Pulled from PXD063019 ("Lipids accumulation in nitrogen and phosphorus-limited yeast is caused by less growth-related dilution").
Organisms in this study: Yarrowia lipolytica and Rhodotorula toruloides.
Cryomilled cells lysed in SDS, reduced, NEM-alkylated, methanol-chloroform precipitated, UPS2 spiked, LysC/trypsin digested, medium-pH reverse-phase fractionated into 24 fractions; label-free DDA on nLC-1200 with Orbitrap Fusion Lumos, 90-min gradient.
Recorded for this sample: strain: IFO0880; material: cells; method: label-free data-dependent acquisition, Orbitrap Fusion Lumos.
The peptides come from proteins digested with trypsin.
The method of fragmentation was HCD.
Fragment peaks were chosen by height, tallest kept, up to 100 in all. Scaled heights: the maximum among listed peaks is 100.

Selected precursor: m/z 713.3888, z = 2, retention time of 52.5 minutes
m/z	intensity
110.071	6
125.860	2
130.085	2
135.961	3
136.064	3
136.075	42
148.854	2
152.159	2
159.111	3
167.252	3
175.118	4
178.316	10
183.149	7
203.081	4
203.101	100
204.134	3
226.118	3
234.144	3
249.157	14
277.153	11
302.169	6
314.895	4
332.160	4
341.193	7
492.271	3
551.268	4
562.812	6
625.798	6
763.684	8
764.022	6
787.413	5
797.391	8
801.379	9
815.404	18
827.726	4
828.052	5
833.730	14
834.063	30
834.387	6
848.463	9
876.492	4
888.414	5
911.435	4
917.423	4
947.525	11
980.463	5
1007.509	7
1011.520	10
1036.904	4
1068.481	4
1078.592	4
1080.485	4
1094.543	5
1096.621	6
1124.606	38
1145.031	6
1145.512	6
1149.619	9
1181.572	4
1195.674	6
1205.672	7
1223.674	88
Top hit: YLATQTHPVIVPS
Reliability: 0.99
Intensity explained: 59% | Cleavages seen: 6 of 12 | Precursor neutral mass: 1424.763 Da
Ion assignments:
- 203.101: y(2)
- 302.169: y(3)
- 1078.592: y(10)
- 1149.619: y(11)
- 277.153: b(2)
- 815.404: b(7)
- 1011.520: b(9)
- 1124.606: b(10)
- 562.812: b(10) 2+
- 1223.674: b(11)
- 797.391: b(7)-H2O
- 1205.672: b(11)-H2O
- 249.157: a(2)
- 1195.674: a(11)
- 110.071: H immonium
- 136.075: Y immonium